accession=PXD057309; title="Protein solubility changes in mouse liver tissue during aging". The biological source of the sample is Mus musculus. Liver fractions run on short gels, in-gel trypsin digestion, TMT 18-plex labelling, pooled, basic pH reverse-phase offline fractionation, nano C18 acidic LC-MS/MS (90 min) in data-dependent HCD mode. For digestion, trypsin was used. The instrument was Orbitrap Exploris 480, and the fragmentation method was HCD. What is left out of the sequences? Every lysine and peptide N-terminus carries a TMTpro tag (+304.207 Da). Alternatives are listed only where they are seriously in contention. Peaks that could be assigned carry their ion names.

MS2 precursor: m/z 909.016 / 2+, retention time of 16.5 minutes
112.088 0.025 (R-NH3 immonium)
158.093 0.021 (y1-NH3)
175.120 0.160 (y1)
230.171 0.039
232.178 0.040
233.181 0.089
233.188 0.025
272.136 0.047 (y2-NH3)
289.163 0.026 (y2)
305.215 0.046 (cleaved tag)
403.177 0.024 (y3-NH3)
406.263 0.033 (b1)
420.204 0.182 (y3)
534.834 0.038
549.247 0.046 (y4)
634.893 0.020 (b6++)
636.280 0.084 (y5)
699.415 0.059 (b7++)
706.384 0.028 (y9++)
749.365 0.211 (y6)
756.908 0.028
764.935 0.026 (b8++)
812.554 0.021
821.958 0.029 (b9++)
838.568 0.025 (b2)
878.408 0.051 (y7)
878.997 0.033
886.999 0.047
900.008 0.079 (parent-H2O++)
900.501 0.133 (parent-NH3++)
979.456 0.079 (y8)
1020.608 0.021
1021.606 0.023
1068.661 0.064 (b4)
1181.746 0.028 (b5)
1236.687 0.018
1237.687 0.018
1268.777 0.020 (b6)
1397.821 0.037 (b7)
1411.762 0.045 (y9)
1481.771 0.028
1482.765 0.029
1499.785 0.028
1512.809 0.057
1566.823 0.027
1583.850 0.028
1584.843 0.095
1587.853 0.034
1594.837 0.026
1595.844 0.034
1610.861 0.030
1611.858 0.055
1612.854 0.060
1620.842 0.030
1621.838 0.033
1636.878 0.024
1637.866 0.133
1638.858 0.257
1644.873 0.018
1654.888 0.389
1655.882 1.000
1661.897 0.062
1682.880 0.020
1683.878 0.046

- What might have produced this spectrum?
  {"TKTEISEMNR": "99%"}

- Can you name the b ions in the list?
  b1, b2, b4, b5, b6, b7, b8 and b9.

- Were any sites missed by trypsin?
  1 in total, after K2.

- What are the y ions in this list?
  y1, y2, y3, y4, y5, y6, y7, y8 and y9.

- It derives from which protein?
  Keratin, type II cytoskeletal 8 (Krt8, P11679), residues 309 to 318.